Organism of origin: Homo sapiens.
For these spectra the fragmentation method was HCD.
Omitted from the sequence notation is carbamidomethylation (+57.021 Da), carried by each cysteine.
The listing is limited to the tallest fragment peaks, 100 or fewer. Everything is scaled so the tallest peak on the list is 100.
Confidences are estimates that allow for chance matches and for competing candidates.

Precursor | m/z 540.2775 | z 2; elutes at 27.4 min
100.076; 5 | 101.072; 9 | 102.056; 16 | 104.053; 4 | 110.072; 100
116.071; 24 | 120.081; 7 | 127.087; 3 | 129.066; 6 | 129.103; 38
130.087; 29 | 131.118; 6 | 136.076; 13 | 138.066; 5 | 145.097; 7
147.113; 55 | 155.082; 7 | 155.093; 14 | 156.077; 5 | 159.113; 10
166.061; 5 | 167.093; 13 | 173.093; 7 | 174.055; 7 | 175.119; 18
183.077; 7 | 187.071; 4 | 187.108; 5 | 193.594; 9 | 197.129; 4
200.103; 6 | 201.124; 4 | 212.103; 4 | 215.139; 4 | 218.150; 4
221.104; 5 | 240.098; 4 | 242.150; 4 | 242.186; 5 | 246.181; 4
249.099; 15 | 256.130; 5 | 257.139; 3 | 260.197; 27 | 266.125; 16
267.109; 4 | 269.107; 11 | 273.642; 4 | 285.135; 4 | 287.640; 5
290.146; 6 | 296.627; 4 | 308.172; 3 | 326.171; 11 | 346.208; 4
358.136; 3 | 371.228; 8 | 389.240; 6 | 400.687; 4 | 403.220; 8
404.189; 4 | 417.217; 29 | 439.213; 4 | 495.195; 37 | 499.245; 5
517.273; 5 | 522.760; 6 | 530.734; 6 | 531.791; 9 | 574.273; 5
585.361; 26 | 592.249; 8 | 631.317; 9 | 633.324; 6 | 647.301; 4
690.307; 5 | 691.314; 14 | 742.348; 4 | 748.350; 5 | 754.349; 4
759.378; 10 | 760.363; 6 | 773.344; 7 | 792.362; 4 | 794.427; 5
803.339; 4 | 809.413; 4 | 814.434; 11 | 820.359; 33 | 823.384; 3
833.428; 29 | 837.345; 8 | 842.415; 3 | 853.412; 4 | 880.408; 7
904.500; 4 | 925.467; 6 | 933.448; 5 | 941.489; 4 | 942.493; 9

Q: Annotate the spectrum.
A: 110.07 [imm H] | 147.11 [y1] | 129.10 [y1-H2O] | 495.20 [b4] | 820.36 [b7] | 130.09 [y1-NH3] | 260.20 [y2] | 585.36 [y5] | 266.13 [b2] | 102.06 [imm E] | 249.10 [b2-NH3] | 691.31 [b6] | 814.43 [y7] | 326.17 [internal-PVE] | 101.07 [imm Q] | 942.49 [y8] | 371.23 [y3-H2O] | 592.25 [b5] | 925.47 [y8-NH3] | 389.24 [y3] | 933.45 [b8] | 242.19 [y2-H2O] | 197.13 [internal-PV] | 792.36 [a7] | 803.34 [b7-NH3] | 296.63 [b5(2+)] | 358.14 [internal-QND]

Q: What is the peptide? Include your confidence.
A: HQNDPVEIK, high, 99%

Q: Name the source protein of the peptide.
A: Transmembrane 9 superfamily member 4 (TM9SF4, Q92544), residues 35 to 43.

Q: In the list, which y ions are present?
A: y1, y2, y3, y5, y7 and y8.